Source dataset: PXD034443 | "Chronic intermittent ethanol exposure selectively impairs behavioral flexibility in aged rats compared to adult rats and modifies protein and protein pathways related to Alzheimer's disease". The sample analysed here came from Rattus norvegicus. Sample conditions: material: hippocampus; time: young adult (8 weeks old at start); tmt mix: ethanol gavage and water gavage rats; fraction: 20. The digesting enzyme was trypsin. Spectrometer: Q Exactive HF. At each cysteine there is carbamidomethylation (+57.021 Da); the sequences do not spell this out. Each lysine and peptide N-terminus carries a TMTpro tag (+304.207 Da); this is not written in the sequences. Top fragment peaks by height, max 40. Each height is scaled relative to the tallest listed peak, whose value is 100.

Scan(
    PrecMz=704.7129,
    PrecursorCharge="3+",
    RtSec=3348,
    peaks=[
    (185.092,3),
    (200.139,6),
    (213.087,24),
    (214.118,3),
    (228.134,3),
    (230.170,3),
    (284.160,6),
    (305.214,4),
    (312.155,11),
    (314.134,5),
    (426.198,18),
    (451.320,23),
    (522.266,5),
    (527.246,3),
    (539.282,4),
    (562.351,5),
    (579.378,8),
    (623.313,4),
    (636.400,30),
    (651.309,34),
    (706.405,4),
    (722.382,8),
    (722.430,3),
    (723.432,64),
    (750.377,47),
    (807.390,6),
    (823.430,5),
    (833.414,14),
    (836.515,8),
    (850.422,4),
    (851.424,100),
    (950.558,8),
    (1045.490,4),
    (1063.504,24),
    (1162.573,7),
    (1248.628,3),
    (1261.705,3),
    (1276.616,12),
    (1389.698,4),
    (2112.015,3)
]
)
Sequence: GCEVTPDVNISGQK 99%
Modifications: only the fixed ones
Molecular formula: C77[13C]14H152N20[15N]4O30S
Calculated mass: 2111.1178 Da
Intensity explained: 95%
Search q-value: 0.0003
Taxon: Rattus norvegicus
Observed mass: 2111.117 Da
Residues the ladder does not order: G1-C2, P6-D7
Peak annotations:
int PD-CO	185.09
int NI-CO	200.14
int PD	213.09
int VN	214.12
int NI	228.13
cleaved tag	305.21
int PDV	312.16
int TPD	314.13
int PDVN	426.20
y1	451.32
b2	522.27
int PDVNI	539.28
y2-NH3	562.35
y2	579.38
a3	623.31
y3	636.40
b3	651.31
y4-NH3	706.41
a4	722.38
y4	723.43
b4	750.38
a5	823.43
b5-H2O	833.41
y5	836.52
b5	851.42
y6	950.56
b7-H2O	1045.49
b7	1063.50
b8	1162.57
a9	1248.63
y9	1261.71
b9	1276.62
b10	1389.70